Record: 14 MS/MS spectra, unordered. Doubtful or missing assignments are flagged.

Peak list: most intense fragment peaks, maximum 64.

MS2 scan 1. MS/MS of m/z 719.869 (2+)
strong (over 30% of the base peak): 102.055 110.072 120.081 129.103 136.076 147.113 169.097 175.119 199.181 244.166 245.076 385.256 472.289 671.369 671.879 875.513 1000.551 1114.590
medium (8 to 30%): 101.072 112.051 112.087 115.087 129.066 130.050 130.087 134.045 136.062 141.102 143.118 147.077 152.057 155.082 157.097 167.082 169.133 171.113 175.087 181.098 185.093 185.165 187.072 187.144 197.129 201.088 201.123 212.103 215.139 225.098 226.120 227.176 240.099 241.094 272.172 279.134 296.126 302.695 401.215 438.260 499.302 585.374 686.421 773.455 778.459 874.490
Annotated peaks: [(175.119, "y1"), (385.256, "y3"), (472.289, "y4"), (585.374, "y5"), (686.421, "y6"), (773.455, "y7"), (227.176, "b2"), (1000.551, "y10-H3PO4"), (1114.590, "y11-H3PO4"), (199.181, "a2"), (112.087, "immonium R-NH3")]
Suggested sequence: LLNGS(ph)TSTLSPLR
Estimated confidence: 90%
Lower-ranked matches: LLNGST(ph)STLSPLR (prob. 5%)
Protein: Vacuolar segregation protein pep7 (NCU07584, Q7SBH2)

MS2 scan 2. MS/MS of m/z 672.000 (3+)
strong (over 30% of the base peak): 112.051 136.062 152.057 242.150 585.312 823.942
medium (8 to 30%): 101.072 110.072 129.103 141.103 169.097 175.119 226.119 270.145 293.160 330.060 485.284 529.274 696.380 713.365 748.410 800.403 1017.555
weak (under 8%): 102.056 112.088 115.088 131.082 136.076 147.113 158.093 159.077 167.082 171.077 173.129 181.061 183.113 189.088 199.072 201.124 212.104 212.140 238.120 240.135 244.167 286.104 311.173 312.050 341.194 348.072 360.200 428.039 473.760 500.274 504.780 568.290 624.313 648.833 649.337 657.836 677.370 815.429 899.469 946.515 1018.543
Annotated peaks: [(175.119, "y1"), (360.200, "y3"), (585.312, "y5"), (293.160, "y5^2+"), (713.365, "y6"), (800.403, "y7"), (899.469, "y8"), (823.942, "y16^2+"), (158.093, "y1-NH3"), (568.290, "y5-NH3"), (815.429, "y16-NH3^2+"), (270.145, "b3-H3PO4"), (946.515, "b10-H3PO4"), (473.760, "b10-H3PO4^2+"), (1017.555, "b11-H3PO4"), (240.135, "int PAA"), (242.150, "int AAV"), (311.173, "int PAAA"), (341.194, "int PSR"), (101.072, "immonium Q"), (112.088, "immonium R-NH3")]
Suggested sequence: S(ph)SLPSRPPAAAVSQPQGQR
Estimated confidence: 45%
Lower-ranked matches: SS(ph)LPSRPPAAAVSQPQGQR (prob. 45%)
Protein: Elongator complex protein 6 (NCU01967, Q7SE93)

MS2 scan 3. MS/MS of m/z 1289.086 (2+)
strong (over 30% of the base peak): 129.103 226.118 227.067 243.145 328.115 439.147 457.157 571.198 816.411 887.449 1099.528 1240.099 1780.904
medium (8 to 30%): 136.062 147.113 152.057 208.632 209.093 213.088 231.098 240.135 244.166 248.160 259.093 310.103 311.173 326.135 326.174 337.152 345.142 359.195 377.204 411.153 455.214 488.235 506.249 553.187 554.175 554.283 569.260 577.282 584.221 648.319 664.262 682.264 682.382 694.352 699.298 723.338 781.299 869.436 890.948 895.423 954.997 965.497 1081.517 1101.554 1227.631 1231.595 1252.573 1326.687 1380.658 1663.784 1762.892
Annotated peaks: [(147.113, "y1"), (248.160, "y2"), (377.204, "y3"), (506.249, "y4"), (577.282, "y5"), (648.319, "y6"), (816.411, "y8"), (887.449, "y9"), (1099.528, "y11"), (1227.631, "y12"), (1326.687, "y13"), (1780.904, "y17"), (890.948, "y17^2+"), (954.997, "y18^2+"), (129.103, "y1-H2O"), (359.195, "y3-H2O"), (488.235, "y4-H2O"), (869.436, "y9-H2O"), (1081.517, "y11-H2O"), (1762.892, "y17-H2O"), (227.067, "b2-H2O"), (328.115, "b3-H3PO4"), (457.157, "b4-H3PO4"), (571.198, "b5-H3PO4"), (699.298, "b6-H3PO4"), (895.423, "b8-H3PO4"), (1252.573, "b11-H3PO4"), (1380.658, "b12-H3PO4"), (1663.784, "b15-H3PO4"), (1240.099, "parent-H3PO4^2+"), (213.088, "int PD"), (231.098, "int ET"), (240.135, "int APA"), (243.145, "int NK"), (259.093, "int EE"), (311.173, "int APAA"), (326.174, "int PVE"), (455.214, "int PVEE"), (554.283, "int PVEEV"), (569.260, "int PAAAEE"), (682.382, "int PVEEVK")]
Suggested sequence: (ac)-SDT(ph)ENKPVEEVKPDAPAAAEETK
Estimated confidence: 50%
Lower-ranked matches: (ac)-S(ph)DTENKPVEEVKPDAPAAAEETK (prob. 50%)
Protein: Ran-specific GTPase-activating protein 1 (NCU00443, U9W553)

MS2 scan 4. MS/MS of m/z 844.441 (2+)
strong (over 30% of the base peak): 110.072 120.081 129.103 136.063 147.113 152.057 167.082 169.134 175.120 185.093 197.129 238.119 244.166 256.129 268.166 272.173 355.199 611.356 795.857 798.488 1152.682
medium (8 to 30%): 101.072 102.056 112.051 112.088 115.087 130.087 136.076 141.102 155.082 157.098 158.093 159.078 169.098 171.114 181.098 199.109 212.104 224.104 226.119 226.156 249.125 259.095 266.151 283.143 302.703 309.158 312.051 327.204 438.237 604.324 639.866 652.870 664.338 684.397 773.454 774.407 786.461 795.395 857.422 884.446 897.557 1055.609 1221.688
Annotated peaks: [(147.113, "y1"), (798.488, "y7"), (897.557, "y8"), (1055.609, "y10"), (1152.682, "y11"), (197.129, "b2"), (268.166, "b3"), (129.103, "y1-H2O"), (130.087, "y1-NH3"), (684.397, "y6-NH3"), (1221.688, "y12-H3PO4"), (611.356, "y12-H3PO4^2+"), (438.237, "b5-H3PO4"), (169.134, "a2"), (238.119, "int PSA-H2O"), (256.129, "int PSA"), (355.199, "int PSAV"), (112.088, "immonium R-NH3")]
Suggested sequence: PVATS(ph)PSAVPRPTTVK
Estimated confidence: 98%
Protein: E3 ubiquitin-protein ligase bre1 (upl-1, Q7S304)

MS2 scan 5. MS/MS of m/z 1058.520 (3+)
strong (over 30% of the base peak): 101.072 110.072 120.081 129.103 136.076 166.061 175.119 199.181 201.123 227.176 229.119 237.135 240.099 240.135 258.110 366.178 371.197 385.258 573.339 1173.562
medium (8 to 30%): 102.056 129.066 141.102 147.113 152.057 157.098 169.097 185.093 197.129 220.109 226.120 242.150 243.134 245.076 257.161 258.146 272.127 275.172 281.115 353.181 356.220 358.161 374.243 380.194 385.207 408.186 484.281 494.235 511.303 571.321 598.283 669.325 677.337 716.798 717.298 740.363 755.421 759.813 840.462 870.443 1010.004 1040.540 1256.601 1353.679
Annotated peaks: [(175.119, "y1"), (385.258, "y3"), (257.161, "y4^2+"), (755.421, "y7"), (870.443, "y8"), (1040.540, "y10"), (1256.601, "y12"), (1353.679, "y13"), (677.337, "y13^2+"), (201.123, "b2"), (598.283, "b7-H3PO4"), (669.325, "b8-H3PO4"), (740.363, "b9-H3PO4"), (101.072, "immonium Q"), (102.056, "immonium E")]
Suggested sequence: SLS(ph)EAGAAALGLDPSSLLSPTDGIDGQGQPLR
Estimated confidence: 45%
Lower-ranked matches: S(ph)LSEAGAAALGLDPSSLLSPTDGIDGQGQPLR (prob. 25%); SLSEAGAAALGLDPSSLLS(ph)PTDGIDGQGQPLR (prob. 15%); other (prob. 15%)
Protein: Dopey domain-containing protein (NCU09219, Q7S3A1)

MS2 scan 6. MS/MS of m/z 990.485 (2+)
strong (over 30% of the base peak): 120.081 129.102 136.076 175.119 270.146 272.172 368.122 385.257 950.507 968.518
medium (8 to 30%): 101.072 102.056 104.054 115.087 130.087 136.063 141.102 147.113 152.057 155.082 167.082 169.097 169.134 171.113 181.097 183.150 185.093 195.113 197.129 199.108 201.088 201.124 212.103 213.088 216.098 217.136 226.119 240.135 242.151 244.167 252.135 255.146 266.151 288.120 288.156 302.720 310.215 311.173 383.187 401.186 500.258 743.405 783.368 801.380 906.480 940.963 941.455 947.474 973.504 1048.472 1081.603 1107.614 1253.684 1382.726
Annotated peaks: [(175.119, "y1"), (272.172, "y2"), (743.405, "y7"), (968.518, "y9"), (1081.603, "y10"), (1253.684, "y12"), (1382.726, "y13"), (368.122, "b3"), (255.146, "y2-NH3"), (950.507, "y9-H2O"), (270.146, "b3-H3PO4"), (401.186, "b4-H3PO4"), (500.258, "b5-H3PO4"), (801.380, "b8-H3PO4"), (288.156, "int SVT"), (101.072, "immonium Q"), (102.056, "immonium E"), (104.054, "immonium M")]
Suggested sequence: S(ph)SIMVETALPQPSVTSPR
Estimated confidence: 60%
Lower-ranked matches: SS(ph)IMVETALPQPSVTSPR (prob. 25%)
Protein: LPXTG-motif cell wall anchor domain-containing protein (NCU06253, Q7SB60)

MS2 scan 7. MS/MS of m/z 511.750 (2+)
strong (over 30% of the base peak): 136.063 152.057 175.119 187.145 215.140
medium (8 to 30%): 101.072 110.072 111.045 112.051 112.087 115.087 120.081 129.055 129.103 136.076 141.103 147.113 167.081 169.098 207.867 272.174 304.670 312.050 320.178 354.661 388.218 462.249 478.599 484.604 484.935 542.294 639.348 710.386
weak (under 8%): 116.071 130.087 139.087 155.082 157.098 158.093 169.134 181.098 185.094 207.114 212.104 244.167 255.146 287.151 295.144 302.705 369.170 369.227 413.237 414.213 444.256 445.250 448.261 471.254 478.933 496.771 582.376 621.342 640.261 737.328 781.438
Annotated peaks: [(147.113, "y1"), (640.261, "y6"), (737.328, "y7"), (369.170, "y7^2+"), (215.140, "b2"), (129.103, "y1-H2O"), (130.087, "y1-NH3"), (388.218, "y4-H3PO4"), (542.294, "y6-H3PO4"), (639.348, "y7-H3PO4"), (320.178, "y7-H3PO4^2+"), (710.386, "y8-H3PO4"), (187.145, "a2")]
Suggested sequence: TLAPPGS(ph)ATK
Estimated confidence: 60%
Lower-ranked matches: TLAPPGSAT(ph)K (prob. 35%)
Protein: Spo7-domain-containing protein (NCU06331, Q7SAA0)

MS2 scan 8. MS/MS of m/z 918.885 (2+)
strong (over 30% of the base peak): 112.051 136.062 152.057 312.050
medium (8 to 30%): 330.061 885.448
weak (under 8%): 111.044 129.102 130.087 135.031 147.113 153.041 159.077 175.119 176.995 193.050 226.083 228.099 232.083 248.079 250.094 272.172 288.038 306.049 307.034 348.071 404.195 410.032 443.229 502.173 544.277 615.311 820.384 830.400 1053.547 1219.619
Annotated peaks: [(175.119, "y1"), (272.172, "y2"), (885.448, "y9"), (443.229, "y9^2+"), (1053.547, "y11"), (1219.619, "y13-H3PO4"), (502.173, "b5-H2O")]
Suggested sequence: APS(ph)PSPS(ph)PAPPSGSSTPR
Estimated confidence: 45%
Lower-ranked matches: APS(ph)PS(ph)PSPAPPSGSSTPR (prob. 30%); APSPS(ph)PS(ph)PAPPSGSSTPR (prob. 15%)
Protein: DnaJ domain-containing protein (NCU06052, Q7S4Z8)

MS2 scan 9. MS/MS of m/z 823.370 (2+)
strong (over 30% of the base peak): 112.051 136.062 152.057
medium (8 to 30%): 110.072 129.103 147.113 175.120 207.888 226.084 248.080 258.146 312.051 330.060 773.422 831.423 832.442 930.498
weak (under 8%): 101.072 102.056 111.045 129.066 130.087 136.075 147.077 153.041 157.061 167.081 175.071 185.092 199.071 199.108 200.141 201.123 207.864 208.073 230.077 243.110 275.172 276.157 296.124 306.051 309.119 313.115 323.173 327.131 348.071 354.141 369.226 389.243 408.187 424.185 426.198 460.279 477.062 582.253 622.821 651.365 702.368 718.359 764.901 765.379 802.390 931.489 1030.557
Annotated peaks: [(147.113, "y1"), (276.157, "y2"), (389.243, "y3"), (460.279, "y4"), (702.368, "y6"), (831.423, "y7"), (930.498, "y8"), (175.071, "b2"), (129.103, "y1-H2O"), (130.087, "y1-NH3"), (258.146, "y2-H2O"), (157.061, "b2-H2O"), (147.077, "a2"), (101.072, "immonium Q"), (102.056, "immonium E")]
Suggested sequence: SSSSS(ph)TVVENQAIEK
Estimated confidence: 40%
Lower-ranked matches: SSSSST(ph)VVENQAIEK (prob. 20%); SSSS(ph)STVVENQAIEK (prob. 20%); SSS(ph)SSTVVENQAIEK (prob. 5%); other (prob. 15%)
Protein: Integral membrane protein (NCU00983, Q7SGD9)

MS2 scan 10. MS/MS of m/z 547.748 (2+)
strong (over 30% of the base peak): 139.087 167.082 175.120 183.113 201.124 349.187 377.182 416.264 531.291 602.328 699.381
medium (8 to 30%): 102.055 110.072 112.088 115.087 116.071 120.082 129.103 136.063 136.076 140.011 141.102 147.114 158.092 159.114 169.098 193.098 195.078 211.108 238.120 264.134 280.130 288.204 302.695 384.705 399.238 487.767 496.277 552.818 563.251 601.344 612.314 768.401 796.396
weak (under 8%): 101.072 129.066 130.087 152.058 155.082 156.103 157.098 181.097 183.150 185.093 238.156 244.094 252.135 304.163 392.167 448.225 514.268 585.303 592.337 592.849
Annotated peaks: [(175.120, "y1"), (288.204, "y2"), (416.264, "y3"), (531.291, "y4"), (602.328, "y5"), (699.381, "y6"), (158.092, "y1-NH3"), (399.238, "y3-NH3"), (514.268, "y4-NH3"), (585.303, "y5-NH3"), (768.401, "y7-H3PO4"), (384.705, "y7-H3PO4^2+"), (211.108, "b2-H2O"), (102.055, "a1"), (201.124, "a2"), (141.102, "int PA-CO"), (169.098, "int PA"), (244.094, "int DQ"), (101.072, "immonium Q"), (112.088, "immonium R-NH3")]
Suggested sequence: EVS(ph)PADQLR
Estimated confidence: 99%
Protein: GATA-type transcription factor sre (sre, Q1K8E7)

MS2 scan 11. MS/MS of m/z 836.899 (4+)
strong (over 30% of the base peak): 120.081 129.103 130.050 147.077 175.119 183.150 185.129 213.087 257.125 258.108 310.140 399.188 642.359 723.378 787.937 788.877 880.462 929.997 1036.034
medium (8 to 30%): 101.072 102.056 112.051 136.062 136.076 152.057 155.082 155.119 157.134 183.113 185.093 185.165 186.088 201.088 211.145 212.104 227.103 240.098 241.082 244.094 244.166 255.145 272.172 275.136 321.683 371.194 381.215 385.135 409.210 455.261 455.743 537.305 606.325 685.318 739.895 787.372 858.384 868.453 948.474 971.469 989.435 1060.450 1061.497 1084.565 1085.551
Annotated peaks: [(175.119, "y1"), (272.172, "y2"), (642.359, "y6"), (321.683, "y6^2+"), (868.453, "y8"), (880.462, "y17^2+"), (929.997, "y18^2+"), (1036.034, "y20^2+"), (1084.565, "y21^2+"), (723.378, "y21^3+"), (255.145, "y2-NH3"), (183.113, "b2-H3PO4"), (537.305, "b6-H3PO4"), (858.384, "b9-H2O"), (310.140, "int PPD"), (371.194, "int PSSV"), (385.135, "int PGDD"), (409.210, "int PPDV"), (102.056, "immonium E")]
Suggested sequence: S(ph)ISGPISPGDDAPPDVPNTRPPAASPEPSSVPR
Estimated confidence: 55%
Lower-ranked matches: SISGPIS(ph)PGDDAPPDVPNTRPPAASPEPSSVPR (prob. 20%); SIS(ph)GPISPGDDAPPDVPNTRPPAASPEPSSVPR (prob. 10%)
Protein: Protein BZZ1 (NCU01161, Q1K869)

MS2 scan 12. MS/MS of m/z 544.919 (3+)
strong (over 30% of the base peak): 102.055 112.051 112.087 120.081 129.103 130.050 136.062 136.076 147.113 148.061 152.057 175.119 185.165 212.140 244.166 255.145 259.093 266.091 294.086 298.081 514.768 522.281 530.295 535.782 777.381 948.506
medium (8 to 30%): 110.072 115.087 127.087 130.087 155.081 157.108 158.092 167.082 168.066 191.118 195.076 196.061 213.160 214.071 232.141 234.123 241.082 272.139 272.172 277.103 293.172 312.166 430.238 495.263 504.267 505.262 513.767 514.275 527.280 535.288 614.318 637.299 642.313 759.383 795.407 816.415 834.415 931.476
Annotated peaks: [(147.113, "y1"), (637.299, "y6"), (129.103, "y1-H2O"), (130.087, "y1-NH3"), (834.415, "y8-NH3"), (127.087, "b2-NH3^2+"), (112.087, "immonium R-NH3")]
Suggested sequence: RLSSS(ph)NGTLSTNGMK
Estimated confidence: 15%
Lower-ranked matches: RLS(ph)SSNGTLSTNGMK (prob. 15%); RLSSSNGT(ph)LSTNGMK (prob. 15%); RLSS(ph)SNGTLSTNGMK (prob. 10%); other (prob. 45%)

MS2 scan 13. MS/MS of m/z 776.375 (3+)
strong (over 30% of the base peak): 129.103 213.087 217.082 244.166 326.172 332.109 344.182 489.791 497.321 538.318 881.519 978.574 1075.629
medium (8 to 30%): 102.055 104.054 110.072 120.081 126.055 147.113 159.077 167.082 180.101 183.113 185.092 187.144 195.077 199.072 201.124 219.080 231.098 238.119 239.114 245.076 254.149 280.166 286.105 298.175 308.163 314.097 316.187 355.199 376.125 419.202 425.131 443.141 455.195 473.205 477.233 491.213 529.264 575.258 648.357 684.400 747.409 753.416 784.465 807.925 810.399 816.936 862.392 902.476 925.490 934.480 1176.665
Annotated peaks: [(147.113, "y1"), (244.166, "y2"), (497.321, "y4"), (784.465, "y7"), (881.519, "y8"), (978.574, "y9"), (489.791, "y9^2+"), (1075.629, "y10"), (538.318, "y10^2+"), (1176.665, "y11"), (231.098, "b2"), (344.182, "b3"), (491.213, "b4"), (129.103, "y1-H2O"), (747.409, "y14-H3PO4^2+"), (213.087, "b2-H2O"), (326.172, "b3-H2O"), (473.205, "b4-H2O"), (102.055, "a1"), (316.187, "a3"), (159.077, "int AS"), (167.082, "int SP-H2O"), (183.113, "int TV-H2O"), (185.092, "int SP"), (201.124, "int TV"), (219.080, "int M(ox)A"), (239.114, "int HT"), (280.166, "int TVP-H2O"), (298.175, "int TVP"), (104.054, "immonium M"), (110.072, "immonium H")]
Suggested sequence: (ac)-STIM(ox)ASSPT(ph)HTPPPSTVPRPK
Estimated confidence: 35%
Lower-ranked matches: (ac)-STIM(ox)ASSPTHT(ph)PPPSTVPRPK (prob. 30%); (ac)-STIM(ox)ASS(ph)PTHTPPPSTVPRPK (prob. 25%); (ac)-STIM(ox)AS(ph)SPTHTPPPSTVPRPK (prob. 5%)
Protein: Glc8 protein (NCU08859, V5ILS5)

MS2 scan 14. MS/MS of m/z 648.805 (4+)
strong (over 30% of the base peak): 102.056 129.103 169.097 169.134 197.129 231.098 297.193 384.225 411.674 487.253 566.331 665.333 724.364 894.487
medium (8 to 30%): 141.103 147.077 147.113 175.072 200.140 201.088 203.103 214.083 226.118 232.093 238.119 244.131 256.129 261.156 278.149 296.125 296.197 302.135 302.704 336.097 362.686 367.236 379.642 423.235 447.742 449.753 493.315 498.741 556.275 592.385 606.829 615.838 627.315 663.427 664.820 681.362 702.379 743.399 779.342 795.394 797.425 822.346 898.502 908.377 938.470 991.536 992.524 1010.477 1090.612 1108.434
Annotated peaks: [(147.113, "y1"), (261.156, "y2"), (487.253, "y4"), (244.131, "y4^2+"), (822.346, "y7"), (411.674, "y7^2+"), (779.342, "b7"), (908.377, "b8"), (129.103, "y1-H2O"), (556.275, "y5-H3PO4"), (627.315, "y6-H3PO4"), (724.364, "y7-H3PO4"), (362.686, "y7-H3PO4^2+"), (795.394, "y8-H3PO4"), (447.742, "y9-H3PO4^2+"), (384.225, "b4-H3PO4"), (681.362, "b7-H3PO4"), (1010.477, "b10-H3PO4"), (296.197, "int PVV"), (297.193, "int PAK"), (336.097, "int PAS(ph)"), (367.236, "int PVVA"), (493.315, "int PAKPV"), (592.385, "int PAKPVV"), (102.056, "immonium E")]
Suggested sequence: KTAT(ph)PAEEAEPAKPVVAPAS(ph)PENK
Estimated confidence: 85%
Lower-ranked matches: KT(ph)ATPAEEAEPAKPVVAPAS(ph)PENK (prob. 15%)
Protein: HMG box domain-containing protein (NCU03126, Q7SFW9)

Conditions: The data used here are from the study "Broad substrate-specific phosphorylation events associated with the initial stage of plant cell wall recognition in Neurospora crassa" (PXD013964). The analysed material came from Neurospora crassa. The proteins underwent trypsin digestion. MS used: Q Exactive.